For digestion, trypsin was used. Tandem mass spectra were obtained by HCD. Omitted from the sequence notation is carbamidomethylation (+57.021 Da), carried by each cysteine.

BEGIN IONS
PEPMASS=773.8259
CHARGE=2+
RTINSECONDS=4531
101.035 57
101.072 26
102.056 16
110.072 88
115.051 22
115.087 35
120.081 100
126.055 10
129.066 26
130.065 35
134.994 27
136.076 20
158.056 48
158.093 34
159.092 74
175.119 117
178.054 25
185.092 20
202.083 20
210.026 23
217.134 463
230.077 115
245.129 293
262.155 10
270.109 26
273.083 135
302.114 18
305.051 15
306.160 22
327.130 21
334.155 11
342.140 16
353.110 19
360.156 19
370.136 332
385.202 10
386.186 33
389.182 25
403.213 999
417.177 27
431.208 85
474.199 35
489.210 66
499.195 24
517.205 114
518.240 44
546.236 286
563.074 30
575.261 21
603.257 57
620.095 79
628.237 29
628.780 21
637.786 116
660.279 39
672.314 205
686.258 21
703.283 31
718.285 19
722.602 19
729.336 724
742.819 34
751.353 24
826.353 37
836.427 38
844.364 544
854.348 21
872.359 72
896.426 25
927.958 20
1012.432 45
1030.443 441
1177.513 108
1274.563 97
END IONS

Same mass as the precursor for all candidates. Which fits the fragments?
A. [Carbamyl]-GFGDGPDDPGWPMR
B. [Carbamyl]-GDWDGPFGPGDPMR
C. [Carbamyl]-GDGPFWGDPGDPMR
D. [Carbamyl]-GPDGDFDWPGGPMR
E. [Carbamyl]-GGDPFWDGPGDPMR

E, that is, [Carbamyl]-GGDPFWDGPGDPMR. Count of matched b and y ions: 4 for A, 8 for B, 16 for C, 6 for D and 18 for E.

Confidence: near certain
Fragment annotation: 101.035: b1 | 120.081: immonium F | 158.056: b2 | 158.093: y1-NH3 | 159.092: immonium W | 175.119: y1 | 217.134: int PF-CO | 245.129: int PF | 270.109: int GDP | 273.083: b3 | 302.114: int WD | 306.160: y2 | 327.130: int DGPG | 334.155: int FW | 342.140: a4 | 360.156: int DPF | 370.136: b4 | 385.202: y3-H2O | 386.186: y3-NH3 | 403.213: y3 | 417.177: int GDPF | 431.208: int PFW | 489.210: a5 | 499.195: b5-H2O | 517.205: b5 | 518.240: y4 | 546.236: int DPFW | 575.261: y5 | 603.257: int PFWDG | 628.780: y11-H2O++ | 637.786: y11++ | 672.314: y6 | 703.283: b6 | 729.336: y7 | 826.353: y8-H2O | 844.364: y8 | 1012.432: y9-H2O | 1030.443: y9 | 1177.513: y10 | 1274.563: y11